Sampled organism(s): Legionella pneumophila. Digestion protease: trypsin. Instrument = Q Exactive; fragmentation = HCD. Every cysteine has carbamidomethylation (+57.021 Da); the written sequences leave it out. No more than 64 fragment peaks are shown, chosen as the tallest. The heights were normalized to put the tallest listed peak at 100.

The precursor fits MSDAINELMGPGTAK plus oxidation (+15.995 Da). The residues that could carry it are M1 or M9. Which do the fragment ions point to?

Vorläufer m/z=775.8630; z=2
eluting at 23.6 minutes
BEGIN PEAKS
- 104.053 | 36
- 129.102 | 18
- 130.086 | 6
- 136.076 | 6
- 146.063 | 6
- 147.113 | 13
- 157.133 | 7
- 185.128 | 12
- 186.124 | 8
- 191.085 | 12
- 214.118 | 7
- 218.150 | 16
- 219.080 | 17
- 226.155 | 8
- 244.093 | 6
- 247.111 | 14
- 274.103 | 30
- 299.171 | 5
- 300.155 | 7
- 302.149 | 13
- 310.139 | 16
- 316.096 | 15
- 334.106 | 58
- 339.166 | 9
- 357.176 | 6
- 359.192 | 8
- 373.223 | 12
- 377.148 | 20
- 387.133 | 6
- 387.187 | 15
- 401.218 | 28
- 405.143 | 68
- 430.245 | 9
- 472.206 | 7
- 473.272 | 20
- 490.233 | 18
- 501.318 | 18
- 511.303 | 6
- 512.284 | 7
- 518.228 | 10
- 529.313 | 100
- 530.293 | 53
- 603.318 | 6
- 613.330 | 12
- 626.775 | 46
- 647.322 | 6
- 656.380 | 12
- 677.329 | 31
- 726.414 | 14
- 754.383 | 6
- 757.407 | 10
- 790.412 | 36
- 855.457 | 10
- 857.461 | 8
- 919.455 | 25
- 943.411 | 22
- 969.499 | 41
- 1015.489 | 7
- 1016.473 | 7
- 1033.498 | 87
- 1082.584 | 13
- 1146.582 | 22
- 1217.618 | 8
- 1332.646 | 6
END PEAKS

site: M9 | peptide: MSDAINELM(ox)GPGTAK. On the basis of b3 at 334.106, b4 at 405.143 and y10 at 1033.498, the site that fits is M9, not M1.

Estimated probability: 99%
Peak identities:
y1	147.113
y2	218.150
y5	473.272
y6	530.293
y7	677.329
y7^2+	339.166
y8	790.412
y9	919.455
y10	1033.498
y11	1146.582
y12	1217.618
y13	1332.646
b2	219.080
b3	334.106
b4	405.143
b5	518.228
y1-H2O	129.102
y1-NH3	130.086
y4-NH3	359.192
y6-H2O	512.284
y7-CH4SO	613.330
y8-CH4SO	726.414
y9-CH4SO	855.457
y10-CH4SO	969.499
y10-H2O	1015.489
y10-NH3	1016.473
y11-CH4SO	1082.584
b3-H2O	316.096
b4-H2O	387.133
a2	191.085
a4	377.148
a5	490.233
internal AI-CO	157.133
internal AI	185.128
internal NE	244.093
internal SDA	274.103
internal AIN	299.171
internal DAI	300.155
internal INE	357.176
internal SDAI	387.187
Imm-M	104.053